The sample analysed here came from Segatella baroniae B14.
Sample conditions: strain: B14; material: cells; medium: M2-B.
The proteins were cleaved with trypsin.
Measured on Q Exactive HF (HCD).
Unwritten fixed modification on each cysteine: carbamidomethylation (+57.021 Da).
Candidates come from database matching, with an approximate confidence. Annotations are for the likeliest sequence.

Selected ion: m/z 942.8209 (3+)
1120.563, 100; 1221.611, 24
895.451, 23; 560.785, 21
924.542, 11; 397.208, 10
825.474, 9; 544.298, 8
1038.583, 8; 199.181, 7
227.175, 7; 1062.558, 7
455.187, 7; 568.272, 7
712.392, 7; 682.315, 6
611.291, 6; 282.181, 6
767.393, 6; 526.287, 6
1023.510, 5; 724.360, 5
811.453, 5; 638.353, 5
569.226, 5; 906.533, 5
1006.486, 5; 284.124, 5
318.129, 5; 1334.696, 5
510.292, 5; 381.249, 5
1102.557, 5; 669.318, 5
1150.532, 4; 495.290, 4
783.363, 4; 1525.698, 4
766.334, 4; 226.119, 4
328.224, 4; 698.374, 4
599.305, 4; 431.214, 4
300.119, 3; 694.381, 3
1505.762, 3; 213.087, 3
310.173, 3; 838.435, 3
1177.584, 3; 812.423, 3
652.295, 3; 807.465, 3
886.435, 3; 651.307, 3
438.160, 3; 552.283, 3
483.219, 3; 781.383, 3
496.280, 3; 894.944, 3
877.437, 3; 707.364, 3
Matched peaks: {"199.181": "a2", "213.087": "internal DP", "226.119": "internal PQ", "227.175": "b2", "282.181": "internal PAL", "284.124": "internal DPA", "300.119": "internal TTD-H2O", "310.173": "y2", "318.129": "internal TTD", "328.224": "b3", "381.249": "internal PALV", "397.208": "y3", "431.214": "internal LTTD", "455.187": "internal PDAGN", "483.219": "internal PQGAE", "495.290": "internal PALVN", "510.292": "y4", "526.287": "b5-H2O", "544.298": "b5", "560.785": "y10++", "568.272": "internal PDAGNL", "638.353": "y5", "694.381": "b7-H2O", "712.392": "b7", "767.393": "y6", "807.465": "b8-H2O", "825.474": "b8", "838.435": "y7", "877.437": "y8-H2O", "886.435": "y17-NH3++", "894.944": "y17++", "895.451": "y8", "906.533": "b9-H2O", "924.542": "b9", "1006.486": "y9-NH3", "1023.510": "y9", "1038.583": "b10", "1102.557": "y10-H2O", "1120.563": "y10", "1221.611": "y11", "1334.696": "y12", "1505.762": "y14"}
Rank 1: ILTTDPALVNPDAGNLTPQGAEQLSYK [0.99]
Mods: none
Theoretical neutral mass: 2825.4447 Da
Error: -1.4 ppm
Intensity explained: 80%
Bond coverage: 19 of 26
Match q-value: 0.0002
Source protein: Putative lipoprotein (PBR_1238, D8DYY9)
Location: 459-485
Precursor neutral mass: 2825.441 Da
Residues the ladder does not order: T4-D5, P6-A7, P11-A13, G14-N15, Y26-K27